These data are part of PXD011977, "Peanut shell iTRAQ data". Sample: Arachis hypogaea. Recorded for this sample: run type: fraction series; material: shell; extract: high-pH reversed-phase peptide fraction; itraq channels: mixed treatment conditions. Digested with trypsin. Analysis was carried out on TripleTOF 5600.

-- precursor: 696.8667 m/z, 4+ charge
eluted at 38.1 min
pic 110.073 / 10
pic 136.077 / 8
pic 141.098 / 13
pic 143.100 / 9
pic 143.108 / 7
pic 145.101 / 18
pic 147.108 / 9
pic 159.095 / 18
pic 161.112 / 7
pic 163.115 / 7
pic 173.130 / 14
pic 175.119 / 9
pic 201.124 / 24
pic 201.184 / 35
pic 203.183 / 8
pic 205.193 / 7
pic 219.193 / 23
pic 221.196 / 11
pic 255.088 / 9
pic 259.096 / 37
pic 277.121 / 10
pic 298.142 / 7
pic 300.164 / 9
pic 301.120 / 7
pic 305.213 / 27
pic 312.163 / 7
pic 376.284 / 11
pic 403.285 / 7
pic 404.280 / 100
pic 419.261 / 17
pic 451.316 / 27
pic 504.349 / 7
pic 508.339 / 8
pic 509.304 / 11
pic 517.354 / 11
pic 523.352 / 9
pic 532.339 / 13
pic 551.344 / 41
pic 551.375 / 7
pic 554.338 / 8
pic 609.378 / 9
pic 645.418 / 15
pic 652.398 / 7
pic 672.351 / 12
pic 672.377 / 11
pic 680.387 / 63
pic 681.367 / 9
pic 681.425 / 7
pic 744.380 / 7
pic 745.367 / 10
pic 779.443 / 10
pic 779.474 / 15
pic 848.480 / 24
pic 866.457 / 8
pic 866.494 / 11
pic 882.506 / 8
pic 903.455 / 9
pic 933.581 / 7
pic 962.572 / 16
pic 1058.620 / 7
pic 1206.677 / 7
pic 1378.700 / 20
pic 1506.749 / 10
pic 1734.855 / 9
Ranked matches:
  [+304.2054]-VFEVSLADLQGDEDHAFRK[+304.2054] (secure, 99%)
Modified residues: an iTRAQ 8-plex tag on the N-terminus and an iTRAQ 8-plex tag on K19; Calculated mass: 2783.4704 Da; Matched intensity: 48%; Bonds covered: 12 of 18; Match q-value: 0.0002; Precursor neutral mass: 2783.438 Da; Stretches of unproven order: D8-L9, G11-D12, E13-D14, H15-R18
Identified fragments:
b1+	404.280
b3+	680.387
b2+	551.344
y1+	451.316
whole tag	305.213
b5-H2O+	848.480
internal SL	201.124
y9+	1378.700
y5+	962.572
b4+	779.474
a1+	376.284
b5+	866.494
y10+	1506.749
imm. H	110.073
y10-NH3++	745.367
a2+	523.352
y13++	903.455
y12+	1734.855
y7+	1206.677
a3+	652.398